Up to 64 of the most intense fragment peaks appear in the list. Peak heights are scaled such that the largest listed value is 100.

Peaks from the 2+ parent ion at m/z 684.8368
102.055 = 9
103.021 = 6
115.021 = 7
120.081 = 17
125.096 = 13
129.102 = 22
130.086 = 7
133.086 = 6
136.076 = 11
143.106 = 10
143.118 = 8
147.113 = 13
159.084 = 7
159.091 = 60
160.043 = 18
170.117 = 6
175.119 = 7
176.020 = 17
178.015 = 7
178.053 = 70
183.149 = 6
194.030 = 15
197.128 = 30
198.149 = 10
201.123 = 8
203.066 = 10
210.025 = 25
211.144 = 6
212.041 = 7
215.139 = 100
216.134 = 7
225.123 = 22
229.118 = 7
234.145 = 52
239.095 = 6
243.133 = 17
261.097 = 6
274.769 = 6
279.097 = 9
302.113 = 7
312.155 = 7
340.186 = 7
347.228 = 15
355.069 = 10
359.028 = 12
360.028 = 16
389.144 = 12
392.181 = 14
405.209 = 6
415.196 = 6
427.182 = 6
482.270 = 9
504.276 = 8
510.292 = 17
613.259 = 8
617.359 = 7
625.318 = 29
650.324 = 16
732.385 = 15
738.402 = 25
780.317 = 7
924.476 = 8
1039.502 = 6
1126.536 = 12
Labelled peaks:
147.113 y1 +K
234.145 y2 +S
347.228 y3 +I
510.292 y4 +Y
625.318 y5 +D
738.402 y6 +I
924.476 y7 +W
1039.502 y8 +D
1126.536 y9 +S
243.133 b2 +EL
129.102 y1-H2O
130.086 y1-NH3
216.134 y2-H2O
225.123 b2-H2O
312.155 b3-H2O
427.182 b4-H2O
613.259 b5-H2O
102.055 a1
215.139 a2
201.123 internal-LS
203.066 internal-SD
229.118 internal-ID
279.097 internal-DY
302.113 internal-DW
389.144 internal-SDW
392.181 internal-IDY
415.196 internal-DWI
136.076 Y immonium
159.091 W immonium
Call: ELSDWIDYISK
Estimated confidence: confident, 99%
Mods: none
Molecular formula: C63H93N13O21
Error: -1.4 ppm
Matched intensity: 55%
Bonds covered: 9 of 10
Observed mass: 1367.659 Da
Order not fixed by the main ion series: E1-L2

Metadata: Sample species: Macrostomum lignano. Sample details: strain: DV1; material: adhesive footprints. Digestion enzyme: trypsin. Acquisition details: instrument Q Exactive, fragmentation HCD.